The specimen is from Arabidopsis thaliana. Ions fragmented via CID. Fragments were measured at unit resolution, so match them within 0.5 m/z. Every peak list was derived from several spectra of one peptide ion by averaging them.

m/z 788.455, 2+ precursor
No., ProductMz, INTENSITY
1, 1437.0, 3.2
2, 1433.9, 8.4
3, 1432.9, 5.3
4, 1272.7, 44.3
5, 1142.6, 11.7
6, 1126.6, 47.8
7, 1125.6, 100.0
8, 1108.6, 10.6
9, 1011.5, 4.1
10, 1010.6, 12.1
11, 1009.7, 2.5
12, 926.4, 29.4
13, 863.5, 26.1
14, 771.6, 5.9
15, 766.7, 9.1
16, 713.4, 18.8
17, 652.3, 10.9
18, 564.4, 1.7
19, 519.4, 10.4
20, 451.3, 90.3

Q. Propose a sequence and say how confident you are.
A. [iTRAQ8plex]-TLMNVFDK[iTRAQ8plex] - 0.99

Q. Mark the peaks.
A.
m/z 451.3: y1
m/z 713.4: y3
m/z 926.4: y5
m/z 519.4: b2
m/z 863.5: b5
m/z 1010.6: b6
m/z 1125.6: b7
m/z 1108.6: b7-NH3
m/z 1011.5: b6 13C
m/z 1126.6: b7 13C

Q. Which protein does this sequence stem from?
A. Gamma carbonic anhydrase 1, mitochondrial (GAMMACA1, Q9FWR5), residues 44 to 51; the same sequence is also encoded elsewhere (other genes: 2).

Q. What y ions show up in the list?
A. y1, y3 and y5.